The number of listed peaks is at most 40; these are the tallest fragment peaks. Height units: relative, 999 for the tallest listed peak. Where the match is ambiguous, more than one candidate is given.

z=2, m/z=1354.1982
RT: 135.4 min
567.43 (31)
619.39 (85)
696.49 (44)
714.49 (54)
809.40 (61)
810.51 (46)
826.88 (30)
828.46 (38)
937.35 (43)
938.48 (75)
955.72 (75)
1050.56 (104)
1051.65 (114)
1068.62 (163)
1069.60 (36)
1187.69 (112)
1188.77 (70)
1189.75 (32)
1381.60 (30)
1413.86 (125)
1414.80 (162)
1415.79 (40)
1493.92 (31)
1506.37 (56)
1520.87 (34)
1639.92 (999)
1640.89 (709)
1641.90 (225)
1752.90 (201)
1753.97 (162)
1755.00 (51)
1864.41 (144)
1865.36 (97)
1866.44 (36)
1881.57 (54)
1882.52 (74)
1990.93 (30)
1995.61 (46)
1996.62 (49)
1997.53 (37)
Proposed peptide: ENDLIEIQLPEPEPTELQPFDLK
Match probability: 90%
Modified residues: none
Calculated monoisotopic mass: 2706.3640 Da
Share of listed intensity explained: 71%
Cleavages seen: 6 of 22
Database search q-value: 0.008
Precursor neutral mass: 2706.382 Da
Stretches of unproven order: E1-E6, I7-Q8, P10-E11, P12-E13, P14-Q18, P19-K23
Peaks accounted for:
567.43 (31) (b5-18)
619.39 (85) (y5)
696.49 (44) (b6-18)
714.49 (54) (b6)
809.40 (61) (b7-18)
810.51 (46) (n/a)
826.88 (30) (n/a)
828.46 (38) (n/a)
937.35 (43) (n/a)
938.48 (75) (b8-17)
955.72 (75) (b8)
1050.56 (104) (b9-18)
1051.65 (114) (b9-17)
1068.62 (163) (b9)
1069.60 (36) (b9+i)
1187.69 (112) (y10)
1188.77 (70) (y10+i)
1189.75 (32) (n/a)
1381.60 (30) (n/a)
1413.86 (125) (y12)
1414.80 (162) (n/a)
1415.79 (40) (n/a)
1493.92 (31) (n/a)
1506.37 (56) (n/a)
1520.87 (34) (b13)
1639.92 (999) (y14)
1640.89 (709) (y14+i)
1641.90 (225) (n/a)
1752.90 (201) (y15)
1753.97 (162) (y15+i)
1755.00 (51) (n/a)
1864.41 (144) (n/a)
1865.36 (97) (n/a)
1866.44 (36) (n/a)
1881.57 (54) (n/a)
1882.52 (74) (n/a)
1990.93 (30) (n/a)
1995.61 (46) (n/a)
1996.62 (49) (n/a)
1997.53 (37) (n/a)

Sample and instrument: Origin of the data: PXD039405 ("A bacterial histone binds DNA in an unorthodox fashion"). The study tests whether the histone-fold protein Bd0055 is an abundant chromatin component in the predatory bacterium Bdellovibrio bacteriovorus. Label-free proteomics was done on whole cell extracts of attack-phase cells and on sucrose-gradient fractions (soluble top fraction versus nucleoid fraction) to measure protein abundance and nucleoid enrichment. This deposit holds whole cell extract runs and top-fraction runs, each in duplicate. Sample conditions: organism: Bdellovibrio bacteriovorus; material: cells; extract: sucrose gradient top fraction (soluble cytosolic proteins); method: LTQ Orbitrap Velos, CID, 120 min stepped gradient. Protein cleavage by trypsin. For these spectra the fragmentation method was CID. The fragment scans are low resolution (about ±0.5 m/z).